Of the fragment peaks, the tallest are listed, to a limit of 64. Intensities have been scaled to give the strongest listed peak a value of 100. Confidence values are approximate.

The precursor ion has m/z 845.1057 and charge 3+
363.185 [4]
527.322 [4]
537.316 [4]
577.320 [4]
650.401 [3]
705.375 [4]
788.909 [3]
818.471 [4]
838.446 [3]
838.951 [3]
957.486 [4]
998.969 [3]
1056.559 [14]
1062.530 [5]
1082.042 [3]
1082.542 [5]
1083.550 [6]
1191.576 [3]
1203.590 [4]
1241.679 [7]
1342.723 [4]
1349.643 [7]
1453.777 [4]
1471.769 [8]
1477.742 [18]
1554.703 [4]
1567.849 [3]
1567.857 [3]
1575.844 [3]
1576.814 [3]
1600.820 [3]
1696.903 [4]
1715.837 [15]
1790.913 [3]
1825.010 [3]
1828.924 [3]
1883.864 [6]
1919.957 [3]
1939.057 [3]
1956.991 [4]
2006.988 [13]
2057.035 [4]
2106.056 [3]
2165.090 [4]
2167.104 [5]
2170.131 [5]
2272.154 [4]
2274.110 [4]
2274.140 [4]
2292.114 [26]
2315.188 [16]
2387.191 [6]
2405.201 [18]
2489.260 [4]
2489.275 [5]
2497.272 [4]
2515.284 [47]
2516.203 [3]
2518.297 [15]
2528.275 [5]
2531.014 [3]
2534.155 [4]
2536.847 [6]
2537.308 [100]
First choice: KLEGVSEDVVKGTEEDIQTLTDK - 0.99
Precursor mass error: +5.8 ppm
Share of listed intensity explained: 44%
Backbone bonds with an ion: 21 of 22
Protein match: Ribosome-recycling factor (frr, A0A3M7TGY0)
Fragment matches: {"2292.114": "y(21)", "1477.742": "y(13)", "2405.201": "y(22)", "1715.837": "b(16)", "1056.559": "b(10)", "2006.988": "y(18)", "1471.769": "b(14)", "1241.679": "b(12)", "1349.643": "y(12)", "2387.191": "b(22)", "1062.530": "y(9)", "1082.542": "y(20)++ isotope", "527.322": "b(5)", "818.471": "y(7)", "577.320": "y(5)", "1956.991": "b(18)", "2274.110": "y(21)-H2O", "363.185": "y(3)", "1342.723": "b(13)", "705.375": "y(6)", "2272.154": "b(21)", "1453.777": "b(14)-H2O", "957.486": "b(9)", "1600.820": "b(15)", "1191.576": "y(10)", "838.951": "y(15)++ isotope", "1828.924": "b(17)", "788.909": "y(14)++", "2106.056": "y(19)", "1790.913": "y(16)", "1082.042": "y(20)++", "838.446": "y(15)++", "1576.814": "y(14)", "1919.957": "y(17)"}
Likely interfering peptide: SMFNDNKEIGRFDLTDIPPAPR/3 at m/z 845.09, with y(5) 537.316, y(6) 650.401, b(13) 1554.703, y(14) 1567.857, y(15) 1696.903, y(16) 1825.010, b(16) 1883.864, y(17) 1939.057, y(20) 2315.188

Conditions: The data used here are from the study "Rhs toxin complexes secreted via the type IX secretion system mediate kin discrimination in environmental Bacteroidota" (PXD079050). Organism(s): Chryseobacterium nematophagum. The sample: material: culture supernatant (secreted proteins); time: overnight culture; extract: TCA precipitation. The protease used was trypsin. Instrument of acquisition: timsTOF HT.